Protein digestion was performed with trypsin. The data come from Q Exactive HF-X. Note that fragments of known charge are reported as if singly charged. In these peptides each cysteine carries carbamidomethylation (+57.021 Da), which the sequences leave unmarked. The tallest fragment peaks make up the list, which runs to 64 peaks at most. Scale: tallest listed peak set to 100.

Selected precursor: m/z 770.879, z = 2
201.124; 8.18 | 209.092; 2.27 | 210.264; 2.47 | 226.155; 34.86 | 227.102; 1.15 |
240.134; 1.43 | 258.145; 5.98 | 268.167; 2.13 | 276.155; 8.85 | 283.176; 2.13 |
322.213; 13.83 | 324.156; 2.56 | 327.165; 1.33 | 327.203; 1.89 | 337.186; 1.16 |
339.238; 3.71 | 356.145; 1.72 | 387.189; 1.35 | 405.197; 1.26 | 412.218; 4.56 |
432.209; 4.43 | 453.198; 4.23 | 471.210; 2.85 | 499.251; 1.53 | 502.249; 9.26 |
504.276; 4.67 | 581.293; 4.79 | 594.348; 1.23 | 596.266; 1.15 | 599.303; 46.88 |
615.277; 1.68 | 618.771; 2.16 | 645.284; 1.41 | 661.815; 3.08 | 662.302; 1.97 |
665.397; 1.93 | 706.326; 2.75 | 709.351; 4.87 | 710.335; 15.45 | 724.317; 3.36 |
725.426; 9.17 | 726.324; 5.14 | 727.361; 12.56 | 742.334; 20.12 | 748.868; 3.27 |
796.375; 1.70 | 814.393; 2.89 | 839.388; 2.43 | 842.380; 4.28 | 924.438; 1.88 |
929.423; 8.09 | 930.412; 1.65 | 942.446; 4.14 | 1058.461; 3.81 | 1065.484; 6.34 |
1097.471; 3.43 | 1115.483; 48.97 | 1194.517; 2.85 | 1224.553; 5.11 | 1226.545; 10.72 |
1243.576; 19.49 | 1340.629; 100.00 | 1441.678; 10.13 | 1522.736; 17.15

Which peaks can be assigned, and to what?
y2 +EK	276.155
y3 +E	405.197
y4 +P	502.249
y5 +P	599.303
y6 +Q	727.361
y7 +D	842.380
y8 +S	929.423
y9 +E	1058.461
y10 +G	1115.483
y11 +K	1243.576
y12 +P	1340.629
y13 +T	1441.678
b2 +VT	201.124
b8	814.393
b9 +Q	942.446
y2-H2O	258.145
y3-H2O	387.189
y5-H2O	581.293
y6-H2O	709.351
y6-NH3	710.335
y10-H2O	1097.471
y11-NH3	1226.545
y12-H2O++	661.815
y12-NH3++	662.302
b8-H2O	796.375
b9-H2O	924.438
internal PE-H2O	209.092
internal PK	226.155
internal PE	227.102
internal PKG	283.176
internal PPE	324.156
internal TPK	327.203
internal PEE	356.145
internal PKGE	412.218
internal PPEE	453.198
internal PKGES	499.251

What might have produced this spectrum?
VTPKGESDQPPEEK (confidence 0.99)

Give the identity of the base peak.
You are looking at y12 at m/z 1340.629, which corresponds to the last 12 residues (PKGESDQPPEEK), charge 1+.

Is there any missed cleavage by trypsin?
The missed-cleavage count is 1, with no cut after K4.

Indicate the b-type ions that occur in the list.
b2, b8 and b9.

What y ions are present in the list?
y2, y3, y4, y5, y6, y7, y8, y9, y10, y11, y12 and y13.